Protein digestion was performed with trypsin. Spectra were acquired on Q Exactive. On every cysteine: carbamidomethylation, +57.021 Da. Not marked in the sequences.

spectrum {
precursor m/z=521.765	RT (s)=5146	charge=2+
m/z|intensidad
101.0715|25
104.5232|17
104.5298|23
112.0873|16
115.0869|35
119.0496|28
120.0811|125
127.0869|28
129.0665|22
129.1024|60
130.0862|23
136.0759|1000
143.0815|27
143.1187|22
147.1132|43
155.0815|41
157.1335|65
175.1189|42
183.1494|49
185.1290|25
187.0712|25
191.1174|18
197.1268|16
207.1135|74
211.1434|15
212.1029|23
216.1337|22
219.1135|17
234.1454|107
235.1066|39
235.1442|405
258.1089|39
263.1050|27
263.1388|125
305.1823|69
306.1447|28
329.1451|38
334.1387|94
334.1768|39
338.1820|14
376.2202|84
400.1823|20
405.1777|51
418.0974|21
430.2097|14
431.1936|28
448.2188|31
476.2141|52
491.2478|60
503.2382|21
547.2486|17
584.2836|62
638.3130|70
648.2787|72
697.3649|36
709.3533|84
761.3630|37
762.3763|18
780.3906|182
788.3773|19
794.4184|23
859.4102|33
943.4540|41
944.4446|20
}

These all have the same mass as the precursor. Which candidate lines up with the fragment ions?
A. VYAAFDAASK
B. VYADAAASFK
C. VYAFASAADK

It's A: VYAAFDAASK.

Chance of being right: 99%
Marked peaks: internal AA-CO = 115.0869; imm(F) = 120.0811; y(1)-H2O = 129.1024; y(1)-NH3 = 130.0862; imm(Y) = 136.0759; internal AA = 143.0815; y(1) = 147.1132; internal DA = 187.0712; internal AF-CO = 191.1174; internal YA-CO = 207.1135; y(2)-H2O = 216.1337; internal AF = 219.1135; y(2) = 234.1454; internal YA = 235.1066; a(2) = 235.1442; internal DAA = 258.1089; internal FD = 263.1050; b(2) = 263.1388; y(3) = 305.1823; internal YAA = 306.1447; internal AFD = 334.1387; b(3) = 334.1768; y(4) = 376.2202; internal AAFD = 405.1777; y(5) = 491.2478; y(6) = 638.3130; y(7) = 709.3533; y(8)-H2O = 762.3763; y(8) = 780.3906; y(9) = 943.4540